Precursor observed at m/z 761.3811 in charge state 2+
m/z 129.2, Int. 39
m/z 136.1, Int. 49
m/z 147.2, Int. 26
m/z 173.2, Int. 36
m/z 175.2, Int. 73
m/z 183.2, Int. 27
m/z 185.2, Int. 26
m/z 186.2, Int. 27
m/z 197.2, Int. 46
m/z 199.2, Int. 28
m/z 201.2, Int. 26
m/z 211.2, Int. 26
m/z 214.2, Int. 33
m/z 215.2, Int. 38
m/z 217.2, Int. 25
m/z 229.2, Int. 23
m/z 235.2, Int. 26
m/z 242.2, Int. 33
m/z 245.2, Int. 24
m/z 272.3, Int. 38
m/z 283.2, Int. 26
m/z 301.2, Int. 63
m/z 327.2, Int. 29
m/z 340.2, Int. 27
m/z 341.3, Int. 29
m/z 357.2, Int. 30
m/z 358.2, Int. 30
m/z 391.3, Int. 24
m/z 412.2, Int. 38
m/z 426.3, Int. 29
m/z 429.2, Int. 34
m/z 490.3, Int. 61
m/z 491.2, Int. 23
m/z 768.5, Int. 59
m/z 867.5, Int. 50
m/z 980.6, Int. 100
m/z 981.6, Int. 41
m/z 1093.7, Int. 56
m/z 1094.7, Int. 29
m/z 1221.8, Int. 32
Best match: DGQGAILVYDVTDR (very strong)
Monoisotopic mass: 1520.7471 Da; Precursor mass error: +0.4 ppm; Matched intensity: 62%; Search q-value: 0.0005; Species: Apis mellifera
Fragment assignments: 136.1 immonium Y | 173.2 b2 | 175.2 y1 | 272.3 y2-H2O | 283.2 b3-H2O | 301.2 b3 | 340.2 b4-H2O | 341.3 b4-NH3 | 358.2 b4 | 391.3 y3 | 412.2 b5-NH3 | 429.2 b5 | 490.3 y4 | 491.2 y4+i | 768.5 y6 | 867.5 y7 | 980.6 y8 | 981.6 y8+i | 1093.7 y9 | 1094.7 y9+i | 1221.8 y11

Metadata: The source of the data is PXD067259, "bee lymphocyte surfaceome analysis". The sample is from Apis mellifera. Experimental condition: material: hemocytes; extract: cell-surface tryptic shaving peptides. Digestion protease: trypsin. Which instrument and fragmentation? Orbitrap Exploris 240 and HCD. The fragment scans are low resolution (about ±0.5 m/z).